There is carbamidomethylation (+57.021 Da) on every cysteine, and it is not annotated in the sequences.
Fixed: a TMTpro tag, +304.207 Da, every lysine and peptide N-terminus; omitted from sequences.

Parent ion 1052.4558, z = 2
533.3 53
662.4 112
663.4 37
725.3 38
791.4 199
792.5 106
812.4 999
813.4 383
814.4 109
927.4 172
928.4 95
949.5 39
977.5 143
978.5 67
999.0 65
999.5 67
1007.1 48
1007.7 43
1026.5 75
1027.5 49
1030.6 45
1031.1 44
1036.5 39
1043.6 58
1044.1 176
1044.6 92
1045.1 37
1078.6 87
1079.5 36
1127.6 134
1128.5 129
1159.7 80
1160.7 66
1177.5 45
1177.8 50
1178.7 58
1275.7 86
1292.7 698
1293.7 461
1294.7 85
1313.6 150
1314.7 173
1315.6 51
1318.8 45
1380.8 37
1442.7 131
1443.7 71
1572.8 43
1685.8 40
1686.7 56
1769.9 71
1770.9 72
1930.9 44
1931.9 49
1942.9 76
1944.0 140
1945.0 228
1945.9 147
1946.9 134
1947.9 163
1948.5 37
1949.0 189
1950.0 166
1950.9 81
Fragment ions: 725.3 (y5), 812.4 (y6), 927.4 (y7), 1026.5 (y8), 1127.6 (y9), 1313.6 (y10), 1442.7 (y11), 1685.8 (y13), 533.3 (b2), 662.4 (b3), 791.4 (b4), 977.5 (b5), 1078.6 (b6), 1177.8 (b7), 1292.7 (b8), 1769.9 (b12), 1159.7 (b7-H2O), 1275.7 (b8-NH3), 949.5 (a5), 1043.6 (precursor-H2O 2+), 663.4 (b3 13C), 792.5 (b4 13C), 813.4 (y6 13C), 928.4 (y7 13C), 978.5 (b5 13C), 1027.5 (y8 13C), 1079.5 (b6 13C), 1293.7 (b8 13C), 1443.7 (y11 13C), 1770.9 (b12 13C)
Sequence: NNEEWTVDSCTECR [0.99]
Mods: only the fixed ones | Precursor mass error: +0.6 ppm | Matched intensity: 61% | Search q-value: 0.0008 | Measured neutral mass: 2102.897 Da | Residues the ladder does not order: C10-E12, C13-R14

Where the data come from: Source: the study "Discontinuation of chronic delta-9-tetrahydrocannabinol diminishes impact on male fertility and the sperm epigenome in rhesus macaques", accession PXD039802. Material from Macaca mulatta was analysed. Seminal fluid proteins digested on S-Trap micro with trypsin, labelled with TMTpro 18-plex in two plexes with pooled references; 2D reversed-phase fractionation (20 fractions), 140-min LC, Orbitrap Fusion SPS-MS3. Digestion protease: trypsin. The instrument used was Orbitrap Fusion. The fragment scans are low resolution (about ±0.5 m/z).